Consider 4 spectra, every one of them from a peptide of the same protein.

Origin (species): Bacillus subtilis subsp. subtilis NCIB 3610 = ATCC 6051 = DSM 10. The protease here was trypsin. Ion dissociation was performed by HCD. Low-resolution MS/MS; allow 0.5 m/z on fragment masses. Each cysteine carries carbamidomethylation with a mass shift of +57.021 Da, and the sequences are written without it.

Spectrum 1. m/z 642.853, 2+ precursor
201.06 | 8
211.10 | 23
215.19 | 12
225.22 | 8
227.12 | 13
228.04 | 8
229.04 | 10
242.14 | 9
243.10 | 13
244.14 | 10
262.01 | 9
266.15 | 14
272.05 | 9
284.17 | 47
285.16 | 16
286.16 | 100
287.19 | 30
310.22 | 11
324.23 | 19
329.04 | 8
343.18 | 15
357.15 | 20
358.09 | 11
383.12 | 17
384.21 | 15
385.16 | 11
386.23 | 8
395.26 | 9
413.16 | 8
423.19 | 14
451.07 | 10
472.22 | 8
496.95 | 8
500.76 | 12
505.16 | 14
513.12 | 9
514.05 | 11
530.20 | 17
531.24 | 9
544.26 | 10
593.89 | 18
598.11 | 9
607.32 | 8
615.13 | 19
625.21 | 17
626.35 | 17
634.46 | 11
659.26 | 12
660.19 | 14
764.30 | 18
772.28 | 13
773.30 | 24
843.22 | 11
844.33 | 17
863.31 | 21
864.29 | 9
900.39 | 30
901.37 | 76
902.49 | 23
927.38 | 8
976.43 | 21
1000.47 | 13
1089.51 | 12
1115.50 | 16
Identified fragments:
ion	m/z
y2	284.17
y3	383.12
y4	530.20
y5	659.26
y8	900.39
b3	286.16
b4	385.16
b7	626.35
y2-H2O	266.15
a4	357.15
Hits:
  GLDVGAIEFVHK: firm, 99%

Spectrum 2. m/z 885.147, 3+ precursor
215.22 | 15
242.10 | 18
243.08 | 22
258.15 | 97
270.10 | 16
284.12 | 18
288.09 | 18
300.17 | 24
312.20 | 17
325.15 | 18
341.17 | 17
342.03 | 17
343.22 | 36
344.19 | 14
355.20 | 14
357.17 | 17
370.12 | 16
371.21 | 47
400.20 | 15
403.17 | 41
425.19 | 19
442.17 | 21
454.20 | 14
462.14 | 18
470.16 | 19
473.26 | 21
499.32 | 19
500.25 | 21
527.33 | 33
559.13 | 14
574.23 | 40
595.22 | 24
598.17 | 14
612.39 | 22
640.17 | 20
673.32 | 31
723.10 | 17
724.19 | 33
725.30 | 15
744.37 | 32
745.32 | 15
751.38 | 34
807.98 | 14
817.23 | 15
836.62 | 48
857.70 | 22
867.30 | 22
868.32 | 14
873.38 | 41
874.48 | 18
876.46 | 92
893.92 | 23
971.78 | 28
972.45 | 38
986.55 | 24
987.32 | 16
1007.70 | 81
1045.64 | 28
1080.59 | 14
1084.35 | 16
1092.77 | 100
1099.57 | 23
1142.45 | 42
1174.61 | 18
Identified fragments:
ion	m/z
y4	473.26
y5	574.23
y6	673.32
y7	744.37
y8	873.38
y9	986.55
y10	1099.57
y14^2+	751.38
y15^2+	807.98
y16^2+	836.62
y17^2+	893.92
y19^2+	972.45
y20^2+	1007.70
y22^2+	1092.77
y23^2+	1142.45
b3	258.15
b4	371.21
b5	470.16
b6	527.33
b7	640.17
b10	867.30
a5	442.17
y7 iso1	745.32
b10 iso1	868.32
y8 iso1	874.48
Hits:
  AGEIVGIAGVDGNGQSELIEAVTGLRK: firm, 99%

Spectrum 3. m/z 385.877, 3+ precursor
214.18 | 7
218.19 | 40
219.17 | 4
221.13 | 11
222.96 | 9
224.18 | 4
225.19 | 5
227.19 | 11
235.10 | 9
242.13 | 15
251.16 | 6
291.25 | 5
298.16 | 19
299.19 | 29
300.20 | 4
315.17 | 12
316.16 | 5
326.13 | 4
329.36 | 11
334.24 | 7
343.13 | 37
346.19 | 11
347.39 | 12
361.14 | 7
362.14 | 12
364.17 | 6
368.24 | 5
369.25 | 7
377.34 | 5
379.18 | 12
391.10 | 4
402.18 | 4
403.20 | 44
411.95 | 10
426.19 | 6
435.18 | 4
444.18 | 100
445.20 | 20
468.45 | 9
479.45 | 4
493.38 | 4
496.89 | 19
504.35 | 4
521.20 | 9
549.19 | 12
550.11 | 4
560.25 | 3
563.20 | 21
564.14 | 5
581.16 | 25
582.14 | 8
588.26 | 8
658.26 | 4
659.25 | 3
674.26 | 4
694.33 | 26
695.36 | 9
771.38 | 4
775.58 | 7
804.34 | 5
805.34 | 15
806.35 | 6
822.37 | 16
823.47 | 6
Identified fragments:
ion	m/z
y2	218.19
y4	444.18
y5	581.16
y5^2+	291.25
y6	694.33
y7	822.37
y7^2+	411.95
y8^2+	468.45
b2	221.13
b3	334.24
y4-H2O	426.19
y5 iso1	582.14
y6 iso1	695.36
y7 iso1	823.47
Hits:
  YGLQIHPEAK: firm, 99%

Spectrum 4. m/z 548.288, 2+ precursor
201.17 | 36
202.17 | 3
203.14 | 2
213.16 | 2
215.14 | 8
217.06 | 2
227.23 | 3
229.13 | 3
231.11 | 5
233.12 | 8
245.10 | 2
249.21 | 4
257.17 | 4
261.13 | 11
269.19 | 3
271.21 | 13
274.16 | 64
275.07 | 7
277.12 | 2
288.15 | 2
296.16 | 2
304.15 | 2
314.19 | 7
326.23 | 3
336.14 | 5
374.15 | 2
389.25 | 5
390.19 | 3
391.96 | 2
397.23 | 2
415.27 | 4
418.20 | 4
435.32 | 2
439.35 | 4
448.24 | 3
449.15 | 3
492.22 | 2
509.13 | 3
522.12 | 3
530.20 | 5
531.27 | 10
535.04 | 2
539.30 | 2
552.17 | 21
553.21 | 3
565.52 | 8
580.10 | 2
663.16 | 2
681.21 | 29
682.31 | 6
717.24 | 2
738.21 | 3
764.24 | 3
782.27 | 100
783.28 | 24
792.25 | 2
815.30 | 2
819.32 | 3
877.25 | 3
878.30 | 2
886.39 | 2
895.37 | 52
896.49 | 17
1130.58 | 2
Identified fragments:
ion	m/z
y2	274.16
y3	389.25
y4	552.17
y5	681.21
y6	782.27
y7	895.37
y7^2+	448.24
b2	201.17
b3	314.19
b4	415.27
y2-NH3	257.17
y6-H2O	764.24
b3-H2O	296.16
b4-H2O	397.23
y4 iso1	553.21
y5 iso1	682.31
y6 iso1	783.28
y7 iso1	896.49
Hits:
  SLITEYDVR: firm, 99%

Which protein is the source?
Guanosine import ATP-binding protein NupO (nupO, O05253).

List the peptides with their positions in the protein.
YGLQIHPEAK (128-137), AGEIVGIAGVDGNGQSELIEAVTGLRK (282-308), SLITEYDVR (383-391), GLDVGAIEFVHK (431-442).

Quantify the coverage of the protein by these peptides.
They cover 58 of 510 residues (11%).